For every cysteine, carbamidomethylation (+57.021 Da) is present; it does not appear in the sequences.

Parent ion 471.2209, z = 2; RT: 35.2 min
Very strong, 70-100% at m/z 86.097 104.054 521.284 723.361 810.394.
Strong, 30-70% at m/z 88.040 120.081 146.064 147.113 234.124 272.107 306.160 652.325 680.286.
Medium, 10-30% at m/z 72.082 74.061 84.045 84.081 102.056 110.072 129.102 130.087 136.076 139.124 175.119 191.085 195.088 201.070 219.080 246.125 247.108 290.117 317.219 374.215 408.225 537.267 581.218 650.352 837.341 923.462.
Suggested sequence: MSAMFAQR [99%]
Mods: none; Explained intensity: 51%; Backbone bonds with an ion: 6 of 7; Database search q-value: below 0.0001; Neutral mass: 940.427 Da; Order taken from the database: A6-Q7
What each peak is:
84.045: Imm-Q-NH3
104.054: Imm-M
120.081: Imm-F
175.119: y1
191.085: a2
201.070: b2-H2O
219.080: b2
272.107: b3-H2O
290.117: b3
374.215: y3
521.284: y4
652.325: y5
723.361: y6
810.394: y7

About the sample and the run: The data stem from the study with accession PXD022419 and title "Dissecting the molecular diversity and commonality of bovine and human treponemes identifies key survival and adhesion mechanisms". Protease: trypsin. Spectrometer: Q Exactive.